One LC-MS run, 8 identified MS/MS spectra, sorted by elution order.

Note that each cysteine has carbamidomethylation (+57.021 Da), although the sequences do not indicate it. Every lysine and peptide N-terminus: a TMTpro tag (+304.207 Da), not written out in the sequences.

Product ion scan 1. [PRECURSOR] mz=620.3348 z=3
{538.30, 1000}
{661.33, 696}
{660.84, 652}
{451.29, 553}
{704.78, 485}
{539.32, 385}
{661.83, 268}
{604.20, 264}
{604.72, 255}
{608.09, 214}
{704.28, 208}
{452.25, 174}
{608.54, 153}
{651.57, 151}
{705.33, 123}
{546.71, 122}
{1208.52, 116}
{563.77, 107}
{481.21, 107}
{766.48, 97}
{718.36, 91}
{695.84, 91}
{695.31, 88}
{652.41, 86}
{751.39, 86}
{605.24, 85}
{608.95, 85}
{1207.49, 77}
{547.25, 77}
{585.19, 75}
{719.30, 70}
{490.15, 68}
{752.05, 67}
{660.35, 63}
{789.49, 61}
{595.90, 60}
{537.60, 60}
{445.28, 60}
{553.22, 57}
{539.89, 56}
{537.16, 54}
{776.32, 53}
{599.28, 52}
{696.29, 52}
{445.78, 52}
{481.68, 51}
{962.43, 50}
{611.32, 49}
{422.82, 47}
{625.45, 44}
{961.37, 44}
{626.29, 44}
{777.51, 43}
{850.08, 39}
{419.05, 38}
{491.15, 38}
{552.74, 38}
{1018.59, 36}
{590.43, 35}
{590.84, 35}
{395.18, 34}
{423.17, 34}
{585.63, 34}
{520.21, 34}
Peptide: ADVQAGDMDISK isolated at M+1 - 99%
Bonds covered: 8 of 11; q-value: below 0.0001; Order not fixed by the main ion series: A1-V3, G6-D7
Fragment ions: y1 (451.29); y1 isotope (452.25); b7^2 (481.21); y2 (538.30); y2 isotope (539.32); b8^2 (546.71); b3 (590.43); b9^2 (604.20); b10^2 (660.84); b11-H2O^2 (695.31); b11^2 (704.78); b4 (718.36); y4 (766.48); b5 (789.49); b7 (961.37); b9 (1207.49)

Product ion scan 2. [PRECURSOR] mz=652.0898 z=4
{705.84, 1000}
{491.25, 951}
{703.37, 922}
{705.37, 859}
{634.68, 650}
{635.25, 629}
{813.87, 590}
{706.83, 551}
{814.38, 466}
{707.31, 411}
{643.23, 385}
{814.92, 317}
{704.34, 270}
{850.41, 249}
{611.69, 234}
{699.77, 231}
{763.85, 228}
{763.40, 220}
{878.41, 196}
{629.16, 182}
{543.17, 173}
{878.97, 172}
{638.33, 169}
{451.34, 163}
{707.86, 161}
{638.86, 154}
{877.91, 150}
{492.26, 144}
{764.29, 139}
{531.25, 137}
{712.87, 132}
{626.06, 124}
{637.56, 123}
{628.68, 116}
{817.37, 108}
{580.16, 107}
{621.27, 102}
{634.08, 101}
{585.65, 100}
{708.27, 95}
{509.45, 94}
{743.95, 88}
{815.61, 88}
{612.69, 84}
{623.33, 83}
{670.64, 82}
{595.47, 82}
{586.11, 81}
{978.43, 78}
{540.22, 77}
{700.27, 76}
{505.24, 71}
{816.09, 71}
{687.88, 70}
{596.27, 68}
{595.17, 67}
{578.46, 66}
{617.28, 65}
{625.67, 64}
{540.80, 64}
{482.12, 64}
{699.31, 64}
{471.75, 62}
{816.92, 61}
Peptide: ADPDFQTLHRPEANILCFR isolated at M+1 - 99%
Bonds covered: 9 of 18; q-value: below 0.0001; Order not fixed by the main ion series: A1-D2, P3-D4, R10-I15, C17-R19
Fragment ions: y11^3 (471.75); y3 (482.12); b2 (491.25); b2 isotope (492.26); y4 (595.47); y15^3 (634.68); y10^2 (638.33); b4 (703.37); b4 isotope (704.34); y17^3 (705.37); y11^2 (707.31); y12^2 (763.40); y13^2 (813.87); b5 (850.41); y14^2 (877.91); b6 (978.43)

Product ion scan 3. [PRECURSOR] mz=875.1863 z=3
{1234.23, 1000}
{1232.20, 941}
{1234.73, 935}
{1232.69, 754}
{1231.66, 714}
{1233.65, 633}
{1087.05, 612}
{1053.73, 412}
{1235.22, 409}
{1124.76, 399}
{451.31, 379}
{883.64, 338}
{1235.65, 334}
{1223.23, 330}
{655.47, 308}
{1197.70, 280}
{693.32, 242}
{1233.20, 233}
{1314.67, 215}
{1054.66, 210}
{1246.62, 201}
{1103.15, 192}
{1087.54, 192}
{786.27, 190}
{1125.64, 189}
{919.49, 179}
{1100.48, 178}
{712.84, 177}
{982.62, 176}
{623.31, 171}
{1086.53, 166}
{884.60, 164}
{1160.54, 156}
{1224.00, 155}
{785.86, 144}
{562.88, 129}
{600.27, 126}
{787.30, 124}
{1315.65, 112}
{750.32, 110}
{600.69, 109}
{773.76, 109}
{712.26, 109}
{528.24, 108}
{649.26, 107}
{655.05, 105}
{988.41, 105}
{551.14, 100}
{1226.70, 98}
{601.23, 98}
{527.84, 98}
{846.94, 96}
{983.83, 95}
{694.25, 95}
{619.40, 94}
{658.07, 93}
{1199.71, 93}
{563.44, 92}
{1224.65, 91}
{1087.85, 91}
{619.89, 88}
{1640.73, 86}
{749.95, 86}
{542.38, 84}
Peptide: NGFYGSGLVDALAAVKK isolated at M+1 - 99%
Bonds covered: 12 of 16; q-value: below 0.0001; Order not fixed by the main ion series: N1-F3, G5-S6, G7-L8
Fragment ions: y1 (451.31); b8^2 (551.14); y5^2 (562.88); b9^2 (600.27); y6^2 (619.40); b3 (623.31); y7^2 (655.05); b10^2 (658.07); b11^2 (693.32); y8^2 (712.84); b12^2 (749.95); b4 (786.27); b4 isotope (787.30); y11^2 (846.94); y2 (883.64); y2 isotope (884.60); y13^2 (919.49); y3 (982.62); y4 (1053.73); y4 isotope (1054.66); b16^2 (1087.05); b8 (1100.48); y5 (1124.76); y5 isotope (1125.64); b9 (1199.71); b10 (1314.67); b10 isotope (1315.65); b14 (1640.73)

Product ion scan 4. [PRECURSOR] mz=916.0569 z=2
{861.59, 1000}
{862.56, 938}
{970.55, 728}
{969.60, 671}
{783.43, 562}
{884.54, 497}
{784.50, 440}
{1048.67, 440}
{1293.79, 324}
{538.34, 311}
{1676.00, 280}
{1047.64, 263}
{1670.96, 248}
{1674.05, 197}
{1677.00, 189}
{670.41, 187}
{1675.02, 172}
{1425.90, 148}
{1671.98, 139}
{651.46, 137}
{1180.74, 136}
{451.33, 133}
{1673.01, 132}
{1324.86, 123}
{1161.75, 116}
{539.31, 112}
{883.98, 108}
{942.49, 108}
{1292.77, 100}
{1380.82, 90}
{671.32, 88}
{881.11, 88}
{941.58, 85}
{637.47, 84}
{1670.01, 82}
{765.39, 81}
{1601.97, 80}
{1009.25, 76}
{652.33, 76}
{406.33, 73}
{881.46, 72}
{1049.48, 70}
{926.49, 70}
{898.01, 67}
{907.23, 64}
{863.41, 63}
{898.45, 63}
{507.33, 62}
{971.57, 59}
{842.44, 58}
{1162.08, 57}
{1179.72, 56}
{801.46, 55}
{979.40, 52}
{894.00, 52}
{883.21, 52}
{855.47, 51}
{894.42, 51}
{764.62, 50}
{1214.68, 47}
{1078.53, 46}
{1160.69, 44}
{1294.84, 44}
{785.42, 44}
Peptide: TTYLWPLISK isolated at M+1 - 99%
Bonds covered: 9 of 9; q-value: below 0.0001; Order not fixed by the main ion series: none
Fragment ions: b1 (406.33); y1 (451.33); b2 (507.33); y2 (538.34); y2 isotope (539.31); y3 (651.46); b3 (670.41); b3 isotope (671.32); y4 (764.62); b4-H2O (765.39); b4 (783.43); y5 (861.59); a5 (941.58); b5 (969.60); y6 (1047.64); b6-H2O (1048.67); b6-H2O isotope (1049.48); y7 (1160.69); b7-H2O (1161.75); b7 (1179.72); b8 (1292.77)

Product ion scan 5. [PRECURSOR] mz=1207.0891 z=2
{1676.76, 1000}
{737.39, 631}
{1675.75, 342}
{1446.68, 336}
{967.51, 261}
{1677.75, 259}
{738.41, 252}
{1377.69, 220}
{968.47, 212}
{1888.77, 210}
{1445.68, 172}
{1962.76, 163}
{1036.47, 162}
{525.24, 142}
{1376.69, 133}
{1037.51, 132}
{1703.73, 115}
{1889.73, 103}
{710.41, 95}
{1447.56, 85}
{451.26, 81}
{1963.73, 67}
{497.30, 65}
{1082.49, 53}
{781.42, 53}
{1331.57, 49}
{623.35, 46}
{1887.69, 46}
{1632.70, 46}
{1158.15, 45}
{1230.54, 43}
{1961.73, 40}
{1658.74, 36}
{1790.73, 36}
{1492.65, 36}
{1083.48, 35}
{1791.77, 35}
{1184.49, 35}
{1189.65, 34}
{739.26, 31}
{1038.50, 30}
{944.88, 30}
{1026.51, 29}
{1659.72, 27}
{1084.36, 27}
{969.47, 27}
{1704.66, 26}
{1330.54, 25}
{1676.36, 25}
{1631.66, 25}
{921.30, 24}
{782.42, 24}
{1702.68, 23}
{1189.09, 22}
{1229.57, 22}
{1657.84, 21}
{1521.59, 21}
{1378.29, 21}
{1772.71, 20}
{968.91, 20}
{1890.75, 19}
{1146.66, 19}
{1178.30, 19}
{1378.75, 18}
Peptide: GYPDPSDFFDWASGDK isolated at M+1 - 99%
Bonds covered: 12 of 15; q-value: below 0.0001; Order not fixed by the main ion series: G1-Y2, P5-S6, G14-D15
Fragment ions: y1 (451.26); a2 (497.30); b2 (525.24); y3 (623.35); y4 (710.41); b4 (737.39); b4 isotope (738.41); y5 (781.42); y5 isotope (782.42); b6 (921.30); y6 (967.51); b7 (1036.47); b7 isotope (1037.51); y7 (1082.49); y7 isotope (1083.48); y8 (1229.57); b9 (1330.54); y9 (1376.69); b10 (1445.68); b11 (1631.66); y12-H2O (1657.84); y12-NH3 (1658.74); y12-NH3 isotope (1659.72); y12 (1675.75); b12 (1702.68); y13 (1790.73); y13 isotope (1791.77); b15 (1961.73)

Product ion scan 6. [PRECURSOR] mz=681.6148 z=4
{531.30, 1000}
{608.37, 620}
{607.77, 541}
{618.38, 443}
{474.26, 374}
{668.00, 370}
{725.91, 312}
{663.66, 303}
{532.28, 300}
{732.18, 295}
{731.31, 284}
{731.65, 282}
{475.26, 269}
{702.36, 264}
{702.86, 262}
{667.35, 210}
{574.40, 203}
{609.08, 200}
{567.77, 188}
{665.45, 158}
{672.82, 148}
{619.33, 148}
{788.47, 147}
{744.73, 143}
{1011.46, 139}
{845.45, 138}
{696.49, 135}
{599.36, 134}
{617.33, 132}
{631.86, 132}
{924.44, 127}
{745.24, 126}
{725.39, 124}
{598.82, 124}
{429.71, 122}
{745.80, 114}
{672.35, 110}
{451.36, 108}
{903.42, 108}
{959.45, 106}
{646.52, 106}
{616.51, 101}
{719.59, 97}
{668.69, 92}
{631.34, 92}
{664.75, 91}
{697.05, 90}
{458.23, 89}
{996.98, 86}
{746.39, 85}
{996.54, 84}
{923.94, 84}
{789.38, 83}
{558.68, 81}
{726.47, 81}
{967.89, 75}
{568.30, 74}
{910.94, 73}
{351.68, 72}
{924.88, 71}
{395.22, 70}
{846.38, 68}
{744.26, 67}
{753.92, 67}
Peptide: GIVQSSGNSVLCSLLDGLSGPTTR isolated at M+1 - 99%
Bonds covered: 10 of 23; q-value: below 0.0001; Order not fixed by the main ion series: G1-V3, G7-C12, S13-L15, P21-R24
Fragment ions: y4 (474.26); y5 (531.30); y5 isotope (532.28); b3 (574.40); y12^2 (609.08); y6 (618.38); y6 isotope (619.33); b4 (702.36); y7 (731.31); b12^2 (753.92); y8 (788.47); y9 (903.42); b15^2 (910.94); y18^2 (923.94); b17^2 (996.54)

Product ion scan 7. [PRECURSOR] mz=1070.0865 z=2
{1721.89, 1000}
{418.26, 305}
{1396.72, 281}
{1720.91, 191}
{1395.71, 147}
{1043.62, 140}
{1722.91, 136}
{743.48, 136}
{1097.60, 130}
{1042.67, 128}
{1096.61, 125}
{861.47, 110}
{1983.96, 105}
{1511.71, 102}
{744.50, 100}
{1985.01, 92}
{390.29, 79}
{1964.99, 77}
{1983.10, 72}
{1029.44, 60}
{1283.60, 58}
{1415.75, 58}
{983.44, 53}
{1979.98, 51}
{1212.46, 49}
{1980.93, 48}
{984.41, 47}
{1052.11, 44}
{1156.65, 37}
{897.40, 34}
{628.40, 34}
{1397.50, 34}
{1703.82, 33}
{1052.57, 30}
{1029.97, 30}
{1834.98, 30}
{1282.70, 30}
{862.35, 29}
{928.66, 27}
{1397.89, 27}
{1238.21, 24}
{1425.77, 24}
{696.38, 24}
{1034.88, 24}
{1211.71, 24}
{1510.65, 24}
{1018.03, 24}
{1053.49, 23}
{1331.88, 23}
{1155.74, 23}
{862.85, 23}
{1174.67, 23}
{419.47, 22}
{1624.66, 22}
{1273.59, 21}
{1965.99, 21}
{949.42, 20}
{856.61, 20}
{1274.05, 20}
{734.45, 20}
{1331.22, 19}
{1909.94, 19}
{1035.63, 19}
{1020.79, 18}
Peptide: LPLDLADLSSLTYAADR isolated at M+1 - 99%
Bonds covered: 8 of 16; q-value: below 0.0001; Order not fixed by the main ion series: P2-L3, S9-L11, T12-R17
Fragment ions: a1 (390.29); b1 (418.26); b3 (628.40); y6 (696.38); b4 (743.48); b5 (856.61); y9 (983.44); b7 (1042.67); y10 (1096.61); b8 (1155.74); y11 (1211.71); y12 (1282.70); y13 (1395.71); y14 (1510.65); y16-NH3 (1703.82); y16 (1720.91)

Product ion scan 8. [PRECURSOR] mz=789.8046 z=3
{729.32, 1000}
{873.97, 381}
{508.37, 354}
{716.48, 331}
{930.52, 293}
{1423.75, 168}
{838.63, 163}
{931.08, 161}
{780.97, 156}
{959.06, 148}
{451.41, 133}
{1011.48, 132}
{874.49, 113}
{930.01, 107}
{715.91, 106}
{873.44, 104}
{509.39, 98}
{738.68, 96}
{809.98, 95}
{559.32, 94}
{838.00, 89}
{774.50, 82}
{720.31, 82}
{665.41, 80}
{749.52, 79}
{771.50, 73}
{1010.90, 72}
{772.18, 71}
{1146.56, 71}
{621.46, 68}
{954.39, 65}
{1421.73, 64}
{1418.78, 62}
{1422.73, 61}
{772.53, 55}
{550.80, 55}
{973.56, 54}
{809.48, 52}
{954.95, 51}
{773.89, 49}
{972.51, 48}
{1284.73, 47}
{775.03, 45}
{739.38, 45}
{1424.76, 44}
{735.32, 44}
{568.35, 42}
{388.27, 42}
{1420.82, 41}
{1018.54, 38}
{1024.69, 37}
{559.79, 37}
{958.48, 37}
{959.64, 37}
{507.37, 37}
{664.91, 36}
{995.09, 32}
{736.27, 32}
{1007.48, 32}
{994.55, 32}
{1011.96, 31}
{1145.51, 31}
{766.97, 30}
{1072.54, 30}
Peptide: TPVADLATALAFAAGALGK isolated at M+1 - 90%
Bonds covered: 8 of 18; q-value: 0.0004; Order not fixed by the main ion series: T1-A7, T8-A11
Fragment ions: y1 (451.41); y2 (508.37); y2 isotope (509.39); y3 (621.46); b11^2 (664.91); b12-H2O^2 (729.32); b12^2 (738.68); y5 (749.52); y14-H2O^2 (780.97); b14^2 (809.48); b15^2 (838.00); b16^2 (873.97); b17^2 (930.52); b7 (972.51)

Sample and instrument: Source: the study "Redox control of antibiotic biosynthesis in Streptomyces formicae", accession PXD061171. Origin (species): Streptomyces formicae. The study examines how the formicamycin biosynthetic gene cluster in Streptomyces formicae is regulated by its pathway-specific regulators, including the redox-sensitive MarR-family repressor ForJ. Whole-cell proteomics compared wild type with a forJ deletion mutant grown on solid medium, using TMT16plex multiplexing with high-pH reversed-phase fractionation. Sample details: material: whole-cell biomass; medium: SFM agar; time: 5 days growth. Digestion was done with trypsin. Instrument: Orbitrap Eclipse; fragmentation: CID. Fragment masses are of low resolution, good to about 0.5 m/z.